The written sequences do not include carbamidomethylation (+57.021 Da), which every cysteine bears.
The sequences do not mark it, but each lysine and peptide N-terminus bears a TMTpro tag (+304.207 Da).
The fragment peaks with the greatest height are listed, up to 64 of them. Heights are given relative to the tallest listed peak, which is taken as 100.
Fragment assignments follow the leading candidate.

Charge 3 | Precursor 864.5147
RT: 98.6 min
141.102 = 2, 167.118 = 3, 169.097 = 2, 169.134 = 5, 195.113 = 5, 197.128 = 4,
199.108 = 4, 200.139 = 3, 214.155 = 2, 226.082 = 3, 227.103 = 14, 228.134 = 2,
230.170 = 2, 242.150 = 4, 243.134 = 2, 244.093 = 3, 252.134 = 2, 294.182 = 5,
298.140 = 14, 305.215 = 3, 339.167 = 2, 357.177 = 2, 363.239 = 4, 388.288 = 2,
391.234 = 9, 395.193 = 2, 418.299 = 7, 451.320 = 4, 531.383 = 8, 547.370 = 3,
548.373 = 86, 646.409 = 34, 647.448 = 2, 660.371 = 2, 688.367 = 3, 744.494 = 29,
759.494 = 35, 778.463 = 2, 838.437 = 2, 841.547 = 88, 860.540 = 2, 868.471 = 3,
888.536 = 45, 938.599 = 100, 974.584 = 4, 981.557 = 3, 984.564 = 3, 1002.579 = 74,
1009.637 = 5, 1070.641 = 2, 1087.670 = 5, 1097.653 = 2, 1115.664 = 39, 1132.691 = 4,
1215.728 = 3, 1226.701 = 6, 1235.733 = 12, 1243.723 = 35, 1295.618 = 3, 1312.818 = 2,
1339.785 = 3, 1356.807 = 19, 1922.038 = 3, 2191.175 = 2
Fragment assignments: 141.102 [int(AP-CO)], 167.118 [int(PP-CO)], 169.097 [int(AP)], 169.134 [int(PV-CO)], 195.113 [int(PP)], 197.128 [int(PV)], 199.108 [int(PE-CO)], 200.139 [int(NI-CO)], 214.155 [int(IQ-CO)], 226.082 [int(EN-H2O)], 227.103 [int(PE)], 228.134 [int(NI)], 242.150 [int(IQ)], 243.134 [int(LE)], 244.093 [int(EN)], 294.182 [int(PPV)], 298.140 [int(PEA)], 305.215 [cleaved tag], 339.167 [int(LEN-H2O)], 357.177 [int(LEN)], 391.234 [int(PPPV)], 395.193 [int(PEAP)], 418.299 [b1], 451.320 [y1], 531.383 [b2], 548.373 [y2], 646.409 [b3], 647.448 [y3], 744.494 [y4], 759.494 [b4], 841.547 [y5], 860.540 [a5], 888.536 [b5], 938.599 [y6], 974.584 [a6], 984.564 [b6-H2O], 1002.579 [b6], 1009.637 [y7], 1087.670 [a7], 1097.653 [b7-H2O], 1115.664 [b7], 1215.728 [a8], 1226.701 [b8-NH3], 1235.733 [y9], 1243.723 [b8], 1339.785 [b9-NH3], 1356.807 [b9]
Likeliest peptide: LLDLENIQIPEAPPPVPK
Chance of being right: 0.99
Next best: none in contention
Calculated mass: 2590.5231 Da | Precursor mass error: -0.3 ppm | Intensity explained: 95% | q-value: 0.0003 | Protein match: Engulfment and cell motility 2 (Elmo2, A0A8I6G6K9) | Organism: Rattus norvegicus | Observed mass: 2590.522 Da | Residues the ladder does not order: P10-E11

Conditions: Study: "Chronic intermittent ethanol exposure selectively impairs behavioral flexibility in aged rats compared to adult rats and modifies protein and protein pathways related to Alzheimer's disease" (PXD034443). The origin of the sample is Rattus norvegicus. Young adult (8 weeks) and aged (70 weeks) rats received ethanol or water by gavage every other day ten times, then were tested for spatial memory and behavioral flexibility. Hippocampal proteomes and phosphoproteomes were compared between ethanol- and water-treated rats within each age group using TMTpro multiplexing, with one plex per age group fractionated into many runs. The sample: material: hippocampus; time: aged (70 weeks old at start); tmt mix: ethanol gavage and water gavage rats; fraction: 8. Cleavage enzyme: trypsin. MS/MS acquired on Q Exactive HF.